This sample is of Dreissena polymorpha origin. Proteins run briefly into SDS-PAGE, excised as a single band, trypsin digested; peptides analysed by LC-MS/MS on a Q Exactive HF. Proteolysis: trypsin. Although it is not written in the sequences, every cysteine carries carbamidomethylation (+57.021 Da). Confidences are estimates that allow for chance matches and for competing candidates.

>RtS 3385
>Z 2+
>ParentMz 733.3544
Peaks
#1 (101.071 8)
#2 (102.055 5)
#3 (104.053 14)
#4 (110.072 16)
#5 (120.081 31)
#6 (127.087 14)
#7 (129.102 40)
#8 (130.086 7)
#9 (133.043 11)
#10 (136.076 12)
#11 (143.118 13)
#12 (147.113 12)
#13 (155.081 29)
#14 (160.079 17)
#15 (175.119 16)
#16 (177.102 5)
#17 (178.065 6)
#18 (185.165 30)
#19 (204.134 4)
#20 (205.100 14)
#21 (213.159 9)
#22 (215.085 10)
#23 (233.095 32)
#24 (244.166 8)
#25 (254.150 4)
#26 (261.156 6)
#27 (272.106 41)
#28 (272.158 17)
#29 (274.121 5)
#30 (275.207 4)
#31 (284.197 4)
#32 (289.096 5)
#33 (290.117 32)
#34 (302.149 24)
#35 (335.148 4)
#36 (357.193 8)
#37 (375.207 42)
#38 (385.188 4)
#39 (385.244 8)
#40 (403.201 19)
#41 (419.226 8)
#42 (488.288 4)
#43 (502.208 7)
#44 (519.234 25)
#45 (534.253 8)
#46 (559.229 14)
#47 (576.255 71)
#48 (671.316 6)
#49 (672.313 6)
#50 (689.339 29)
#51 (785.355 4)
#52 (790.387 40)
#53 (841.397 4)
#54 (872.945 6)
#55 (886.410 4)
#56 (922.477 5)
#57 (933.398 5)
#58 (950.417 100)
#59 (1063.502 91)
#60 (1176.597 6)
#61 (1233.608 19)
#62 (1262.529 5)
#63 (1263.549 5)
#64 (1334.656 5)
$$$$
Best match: MTGIICTIGPSCR
ID confidence: 0.99
Formula: C59H104N18O19S3
Theoretical neutral mass: 1464.6887 Da
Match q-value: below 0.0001
Taxon: Dreissena polymorpha
Measured neutral mass: 1464.694 Da
Residues whose order the peaks leave open: P10-S11
Matched peaks:
- 175.12: y1
- 335.15: y2
- 519.23: y4
- 576.26: y5
- 689.34: y6
- 790.39: y7
- 950.42: y8
- 1063.50: y9
- 1176.60: y10
- 1233.61: y11
- 1334.66: y12
- 233.10: b2
- 290.12: b3
- 403.20: b4
- 502.21: y4-17
- 559.23: y5-17
- 672.31: y6-17
- 933.40: y8-17
- 215.09: b2-18
- 272.11: b3-18
- 385.19: b4-18
- 205.10: a2
- 375.21: a4
- 127.09: GP-28 internal
- 155.08: GP internal
- 254.15: TGI-18 internal
- 272.16: TGI internal
- 274.12: IC internal
- 284.20: GII internal
- 385.24: TGII internal
- 104.05: M immonium
- 133.04: C(cam) immonium